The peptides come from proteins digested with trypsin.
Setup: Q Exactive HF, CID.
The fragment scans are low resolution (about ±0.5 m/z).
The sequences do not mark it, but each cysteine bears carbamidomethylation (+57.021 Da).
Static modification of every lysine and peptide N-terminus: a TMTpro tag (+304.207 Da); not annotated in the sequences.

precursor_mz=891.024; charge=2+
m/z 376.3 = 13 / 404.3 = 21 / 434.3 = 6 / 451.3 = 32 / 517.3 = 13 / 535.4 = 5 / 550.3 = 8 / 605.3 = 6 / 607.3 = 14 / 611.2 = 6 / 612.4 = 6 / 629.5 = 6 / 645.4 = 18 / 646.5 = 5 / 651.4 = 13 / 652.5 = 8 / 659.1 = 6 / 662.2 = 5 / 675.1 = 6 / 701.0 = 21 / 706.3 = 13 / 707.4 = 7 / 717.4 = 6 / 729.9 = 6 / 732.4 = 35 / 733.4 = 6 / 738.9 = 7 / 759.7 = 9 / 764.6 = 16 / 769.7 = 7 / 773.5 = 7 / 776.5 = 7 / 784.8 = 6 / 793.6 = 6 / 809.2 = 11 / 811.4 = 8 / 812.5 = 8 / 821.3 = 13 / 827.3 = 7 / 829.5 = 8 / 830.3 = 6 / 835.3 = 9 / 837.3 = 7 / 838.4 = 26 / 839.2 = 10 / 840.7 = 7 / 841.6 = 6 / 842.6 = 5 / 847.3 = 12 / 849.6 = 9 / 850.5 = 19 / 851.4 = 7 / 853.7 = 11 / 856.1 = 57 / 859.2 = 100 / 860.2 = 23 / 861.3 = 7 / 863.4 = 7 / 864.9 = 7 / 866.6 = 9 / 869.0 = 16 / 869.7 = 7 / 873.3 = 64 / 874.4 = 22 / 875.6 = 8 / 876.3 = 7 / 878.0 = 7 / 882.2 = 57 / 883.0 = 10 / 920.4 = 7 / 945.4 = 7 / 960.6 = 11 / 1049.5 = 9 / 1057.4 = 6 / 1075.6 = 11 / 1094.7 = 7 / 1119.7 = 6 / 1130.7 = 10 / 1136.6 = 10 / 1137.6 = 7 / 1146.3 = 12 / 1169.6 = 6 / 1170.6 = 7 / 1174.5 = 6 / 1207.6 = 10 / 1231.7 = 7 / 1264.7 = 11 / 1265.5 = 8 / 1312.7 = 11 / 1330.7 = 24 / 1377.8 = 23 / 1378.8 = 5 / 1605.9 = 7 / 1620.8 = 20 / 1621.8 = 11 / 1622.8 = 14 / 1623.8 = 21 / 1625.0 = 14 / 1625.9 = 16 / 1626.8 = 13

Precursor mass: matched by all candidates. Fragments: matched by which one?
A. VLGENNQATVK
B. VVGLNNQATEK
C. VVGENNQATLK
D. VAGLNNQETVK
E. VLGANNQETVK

Chosen: E (VLGANNQETVK). For the b and y ions, the match counts are 12 for A, 5 for B, 6 for C, 12 for D and 15 for E.

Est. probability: 0.99
Peaks accounted for:
451.3 y1
550.3 y2
651.4 y3
1136.6 y7
1207.6 y8
1264.7 y9
1377.8 y10
404.3 b1
517.3 b2
645.4 b4
1130.7 b8
1231.7 b9
1330.7 b10
434.3 y1-NH3
1312.7 b10-H2O
376.3 a1
882.2 p-H2O^2+
646.5 b4 isotope
1137.6 y7 isotope
1265.5 y9 isotope
1378.8 y10 isotope